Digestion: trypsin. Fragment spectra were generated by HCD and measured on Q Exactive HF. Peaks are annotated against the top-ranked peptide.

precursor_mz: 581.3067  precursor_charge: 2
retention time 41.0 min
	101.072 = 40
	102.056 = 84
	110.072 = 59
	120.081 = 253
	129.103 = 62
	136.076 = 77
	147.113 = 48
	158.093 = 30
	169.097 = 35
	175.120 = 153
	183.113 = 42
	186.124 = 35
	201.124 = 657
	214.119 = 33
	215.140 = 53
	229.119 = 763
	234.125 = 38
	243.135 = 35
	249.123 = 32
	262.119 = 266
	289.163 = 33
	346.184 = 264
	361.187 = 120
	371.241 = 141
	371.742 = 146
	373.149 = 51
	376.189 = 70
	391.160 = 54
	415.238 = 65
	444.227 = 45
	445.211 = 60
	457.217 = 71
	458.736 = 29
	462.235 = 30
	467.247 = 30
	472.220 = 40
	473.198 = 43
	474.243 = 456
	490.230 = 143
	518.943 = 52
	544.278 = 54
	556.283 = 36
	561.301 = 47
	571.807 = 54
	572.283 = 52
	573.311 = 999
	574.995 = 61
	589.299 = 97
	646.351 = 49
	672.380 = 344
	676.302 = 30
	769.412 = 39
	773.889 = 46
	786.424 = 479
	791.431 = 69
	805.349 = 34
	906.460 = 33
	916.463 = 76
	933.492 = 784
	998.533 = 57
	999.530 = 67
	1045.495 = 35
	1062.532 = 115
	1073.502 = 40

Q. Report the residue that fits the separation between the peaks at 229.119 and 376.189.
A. Between the peaks lies a gap of 147.070, matching phenylalanine (F), for which the residue mass is 147.068.

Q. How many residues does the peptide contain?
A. Residues: 10.

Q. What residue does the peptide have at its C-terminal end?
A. Residue: arginine (R).

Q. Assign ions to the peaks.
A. 101.072 (imm Q), 102.056 (imm E), 120.081 (imm F), 158.093 (y(1)-NH3), 175.120 (y(1)), 186.124 (NV-CO internal), 201.124 (a(2)), 214.119 (NV internal), 229.119 (b(2)), 234.125 (FN-CO internal), 262.119 (FN internal), 289.163 (y(2)), 346.184 (y(3)), 361.187 (FNV internal), 373.149 (EFN-H2O internal), 376.189 (b(3)), 391.160 (EFN internal), 457.217 (y(4)-NH3), 458.736 (y(8)-NH3²⁺), 462.235 (a(4)), 467.247 (y(8)²⁺), 472.220 (b(4)-H2O), 474.243 (y(4)), 490.230 (b(4)), 556.283 (y(5)-NH3), 561.301 (a(5)), 573.311 (y(5)), 589.299 (b(5)), 672.380 (y(6)), 786.424 (y(7)), 916.463 (y(8)-NH3), 933.492 (y(8)), 1062.532 (y(9))

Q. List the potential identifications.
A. VEFNVVQGNR
Probability correct: 0.99

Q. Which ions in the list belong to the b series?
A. b2, b3, b4 and b5.

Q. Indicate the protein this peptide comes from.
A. Cold-shock protein (KB449_26725, A0ABT6TNZ9, Cohnella hashimotonis), residues 48 to 57; the same sequence is also encoded elsewhere (other genes: 1).